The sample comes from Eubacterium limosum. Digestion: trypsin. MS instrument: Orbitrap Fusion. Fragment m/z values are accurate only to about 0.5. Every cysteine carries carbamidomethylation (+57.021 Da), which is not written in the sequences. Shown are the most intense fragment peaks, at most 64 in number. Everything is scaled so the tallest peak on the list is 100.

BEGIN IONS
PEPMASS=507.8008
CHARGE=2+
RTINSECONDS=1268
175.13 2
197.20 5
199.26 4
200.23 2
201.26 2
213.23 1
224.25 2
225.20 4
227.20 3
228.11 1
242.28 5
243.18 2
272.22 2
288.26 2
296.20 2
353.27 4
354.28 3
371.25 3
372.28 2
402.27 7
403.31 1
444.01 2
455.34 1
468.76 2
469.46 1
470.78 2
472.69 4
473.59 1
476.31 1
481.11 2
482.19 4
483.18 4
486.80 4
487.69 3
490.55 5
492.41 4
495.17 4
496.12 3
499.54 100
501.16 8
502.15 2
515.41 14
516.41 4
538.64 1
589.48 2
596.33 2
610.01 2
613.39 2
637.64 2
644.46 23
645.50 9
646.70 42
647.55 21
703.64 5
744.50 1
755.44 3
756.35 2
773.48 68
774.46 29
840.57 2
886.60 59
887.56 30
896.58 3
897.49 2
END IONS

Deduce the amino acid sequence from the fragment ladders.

The precursor is at m/z 507.8008, its charge is 2+, and its neutral mass is 1013.587 Da.

Beginning at water plus a proton (19.018), read the y ions from the C-terminus:
y2 288.26: +269.24 = a gap that may be L/I + R (this step gives no order)
y3 402.27: +114.01 = N
y4 515.41: +113.14 = L/I
y5 644.46: +129.05 = E
y6 773.48: +129.02 = E
y7 886.60: +113.12 = L/I
MH+ minus the last y ion: 127.99 = K/Q

The b series goes from the N-terminus, and its starting value is a proton (1.007):
b2 242.28: +241.27 = a gap that may be K/Q + L/I (this step gives no order)
b3 371.25: +128.97 = E
b? 840.57: +469.32 = residues not identified by this step
Delta mass, final b ion to full peptide (MH+ minus water): 156.01 = R

b 840.57 plus y 288.26 differs from the neutral mass plus two protons by 113.23 = L/I

The matched peptide is KLEEINLR, calculated mass 1013.587 Da. Note that the steps do not separate L from I or K from Q.

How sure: 99%
Marked peaks: 224.25 b2-18, 225.20 b2-17, 242.28 b2, 288.26 y2, 353.27 b3-18, 371.25 b3, 402.27 y3, 403.31 y3 M+1, 515.41 y4, 516.41 y4 M+1, 644.46 y5, 645.50 y5 M+1, 755.44 y6-18, 773.48 y6, 774.46 y6 M+1, 840.57 b7, 886.60 y7, 887.56 y7 M+1